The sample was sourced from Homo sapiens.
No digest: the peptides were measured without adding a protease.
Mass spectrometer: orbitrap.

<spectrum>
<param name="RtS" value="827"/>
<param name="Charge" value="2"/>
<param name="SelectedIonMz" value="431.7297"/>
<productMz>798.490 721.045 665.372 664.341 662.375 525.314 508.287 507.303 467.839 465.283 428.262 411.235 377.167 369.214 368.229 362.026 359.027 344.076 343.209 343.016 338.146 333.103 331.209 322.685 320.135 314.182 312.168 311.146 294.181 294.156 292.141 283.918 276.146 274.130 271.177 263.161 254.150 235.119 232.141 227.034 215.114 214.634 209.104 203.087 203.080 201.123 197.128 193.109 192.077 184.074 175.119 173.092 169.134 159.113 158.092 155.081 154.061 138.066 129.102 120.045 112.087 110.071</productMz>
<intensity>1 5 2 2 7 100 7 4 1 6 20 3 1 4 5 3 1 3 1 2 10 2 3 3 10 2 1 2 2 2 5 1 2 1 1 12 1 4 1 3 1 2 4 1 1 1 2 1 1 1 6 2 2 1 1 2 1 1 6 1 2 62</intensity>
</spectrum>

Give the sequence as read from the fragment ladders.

The precursor is at m/z 431.7297, its charge is 2+, and its neutral mass is 861.445 Da.

From a start of water plus a proton (19.018), the y ions read from the C-terminal end:
y1 175.119: +156.101 = R
y2 232.141: +57.022 = G
y3 331.209: +99.068 = V
y4 428.262: +97.053 = P
y5 525.314: +97.052 = P
y6 662.375: +137.061 = H
Subtract the last y ion from the whole peptide (MH+): 200.08 = a mass that would fit A + E, or C + P

What the steps support is [200.08]HPPVGR; they leave the rest open.

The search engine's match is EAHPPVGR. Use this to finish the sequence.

200.08: EA, 200.080 by calculation
Calculated mass 861.446 Da; observed 861.445 Da.

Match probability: 99%
Marked peaks: immonium H at 110.071 | immonium R-NH3 at 112.087 | y1-NH3+ at 158.092 | int. PV-CO at 169.134 | a2+ at 173.092 | y1+ at 175.119 | int. PV at 197.128 | int. AH at 209.104 | y4++ at 214.634 | y2-NH3+ at 215.114 | y2+ at 232.141 | int. HP at 235.119 | int. PVG at 254.150 | y5++ at 263.161 | int. PPV at 294.181 | y3-NH3+ at 314.182 | b3-H2O+ at 320.135 | y3+ at 331.209 | b3+ at 338.146 | y4-NH3+ at 411.235 | y4+ at 428.262 | y5-NH3+ at 508.287 | y5+ at 525.314 | y6+ at 662.375